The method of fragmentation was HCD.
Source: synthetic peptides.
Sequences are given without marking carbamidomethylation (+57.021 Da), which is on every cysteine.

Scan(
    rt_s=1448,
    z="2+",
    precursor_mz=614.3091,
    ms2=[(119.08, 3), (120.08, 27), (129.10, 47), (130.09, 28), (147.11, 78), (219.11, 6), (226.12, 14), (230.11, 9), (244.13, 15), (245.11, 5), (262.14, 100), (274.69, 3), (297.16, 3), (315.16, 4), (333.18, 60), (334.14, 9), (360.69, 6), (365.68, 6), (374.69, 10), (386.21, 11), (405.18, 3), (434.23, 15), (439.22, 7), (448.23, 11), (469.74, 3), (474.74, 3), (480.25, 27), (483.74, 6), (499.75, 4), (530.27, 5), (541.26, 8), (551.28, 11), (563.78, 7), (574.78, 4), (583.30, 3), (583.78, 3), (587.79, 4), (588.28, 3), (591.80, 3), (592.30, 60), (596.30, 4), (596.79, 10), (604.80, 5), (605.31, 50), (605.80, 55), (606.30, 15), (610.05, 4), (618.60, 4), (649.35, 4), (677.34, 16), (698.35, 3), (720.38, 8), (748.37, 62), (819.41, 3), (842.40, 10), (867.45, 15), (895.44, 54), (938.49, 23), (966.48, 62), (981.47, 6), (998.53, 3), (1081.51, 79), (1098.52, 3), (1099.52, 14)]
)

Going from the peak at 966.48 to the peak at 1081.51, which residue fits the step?
The gap amounts to 115.03; the matching residue is aspartate (D) at residue mass 115.03.

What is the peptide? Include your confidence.
TQRGSFAFADK
Reliability: confident, 99%

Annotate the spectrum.
- 120.08: imm F
- 129.10: y1-H2O
- 130.09: y1-NH3
- 147.11: y1
- 219.11: internal-FA
- 230.11: b2
- 244.13: y2-H2O
- 245.11: y2-NH3
- 262.14: y2
- 315.16: y3-H2O
- 333.18: y3
- 334.14: internal-FAD
- 365.68: b7-H2O++
- 374.69: b7++
- 386.21: b3
- 405.18: internal-AFAD
- 439.22: b8-H2O++
- 448.23: b8++
- 474.74: b9-H2O++
- 480.25: y4
- 483.74: b9++
- 499.75: y9++
- 530.27: b5
- 541.26: b10++
- 551.28: y5
- 563.78: y10++
- 605.31: precursor-H2O++
- 605.80: precursor-NH3++
- 677.34: b6
- 698.35: y6
- 720.38: a7
- 748.37: b7
- 842.40: y8
- 867.45: a8
- 895.44: b8
- 938.49: a9
- 966.48: b9
- 981.47: y9-NH3
- 1081.51: b10

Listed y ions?
y1, y2, y3, y4, y5, y6, y8, y9 and y10.

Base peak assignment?
m/z 262.14: y2, the last 2 residues (DK), charge 1+.